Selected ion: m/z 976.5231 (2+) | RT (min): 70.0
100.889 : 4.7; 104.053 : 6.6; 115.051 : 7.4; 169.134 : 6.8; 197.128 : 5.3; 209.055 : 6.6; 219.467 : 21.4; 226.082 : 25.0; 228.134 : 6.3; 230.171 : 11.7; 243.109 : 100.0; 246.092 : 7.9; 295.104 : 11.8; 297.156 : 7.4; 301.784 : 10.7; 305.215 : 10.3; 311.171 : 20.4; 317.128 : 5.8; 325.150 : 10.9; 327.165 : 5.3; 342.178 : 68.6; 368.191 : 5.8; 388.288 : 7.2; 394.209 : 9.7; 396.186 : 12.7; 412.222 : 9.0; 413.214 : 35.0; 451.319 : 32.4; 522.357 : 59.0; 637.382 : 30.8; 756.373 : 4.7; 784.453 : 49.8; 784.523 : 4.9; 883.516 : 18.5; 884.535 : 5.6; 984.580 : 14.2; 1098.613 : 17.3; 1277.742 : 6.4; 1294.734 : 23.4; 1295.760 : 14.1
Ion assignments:
imm M: 104.053
internal PV-CO: 169.134
internal PV: 197.128
b2-NH3: 226.082
internal QV: 228.134
b2: 243.109
internal MN: 246.092
tag ion: 305.215
internal NPV: 311.171
internal AMN: 317.128
b3-NH3: 325.150
b3: 342.178
b4-NH3: 396.186
internal PVNT: 412.222
b4: 413.214
y1: 451.319
y2: 522.357
y3: 637.382
y4: 784.453
y5: 883.516
y7: 1098.613
y9: 1294.734
Suggested sequence: NQVAMNPVNTVFDAK[+304.2071] (confidence 90%)
Precursor mass error: +8.1 ppm | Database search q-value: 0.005 | Measured neutral mass: 1951.032 Da | Order not shown by the fragments: N1-Q2, M5-N6, P7-V8, N9-T10

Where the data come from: The sample was taken from Arabidopsis thaliana. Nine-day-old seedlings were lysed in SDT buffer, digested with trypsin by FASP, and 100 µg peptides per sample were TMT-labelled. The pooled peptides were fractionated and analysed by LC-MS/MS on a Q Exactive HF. Recorded for this sample: material: seedlings; medium: MS solid medium. Peptides were generated by digestion with trypsin. Tandem mass spectra were obtained on Q Exactive HF by means of HCD fragmentation.